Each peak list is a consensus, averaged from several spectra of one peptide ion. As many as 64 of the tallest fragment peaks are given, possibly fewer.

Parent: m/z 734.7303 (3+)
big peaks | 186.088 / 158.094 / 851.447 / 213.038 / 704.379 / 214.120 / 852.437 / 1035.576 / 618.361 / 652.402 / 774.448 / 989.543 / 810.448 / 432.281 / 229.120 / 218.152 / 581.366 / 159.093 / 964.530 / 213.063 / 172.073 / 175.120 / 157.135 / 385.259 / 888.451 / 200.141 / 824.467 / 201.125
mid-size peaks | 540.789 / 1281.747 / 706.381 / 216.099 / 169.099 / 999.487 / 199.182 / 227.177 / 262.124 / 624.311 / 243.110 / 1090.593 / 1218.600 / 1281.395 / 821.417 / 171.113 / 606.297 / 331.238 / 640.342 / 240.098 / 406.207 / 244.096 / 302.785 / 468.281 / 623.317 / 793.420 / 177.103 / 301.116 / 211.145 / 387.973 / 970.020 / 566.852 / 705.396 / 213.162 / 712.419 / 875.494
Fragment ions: 158.09 a2+, 159.09 immonium W, 186.09 b2+, 200.14 y2-H2O+, 201.13 y2-NH3+, 218.15 y2+, 244.10 internal N(deam)AG, 331.24 y3+, 432.28 y4+, 618.36 y5+, 623.32 b7-H2O+, 624.31 b7-NH3+, 774.45 y7+, 793.42 b9-H2O+, 875.49 y8+, 989.54 y9+, 1035.58 y21-H2O++, 1090.59 y10+
Putative peptide: NAIN(deam)AGVVALSTTNTGVWTLAK - moderate, 70%; NAINAGVVALSTTN(deam)TGVWTLAK - very weak, 15%; N(deam)AINAGVVALSTTNTGVWTLAK - very weak, 5%

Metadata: The specimen is from Escherichia coli. MS/MS fragmentation: HCD.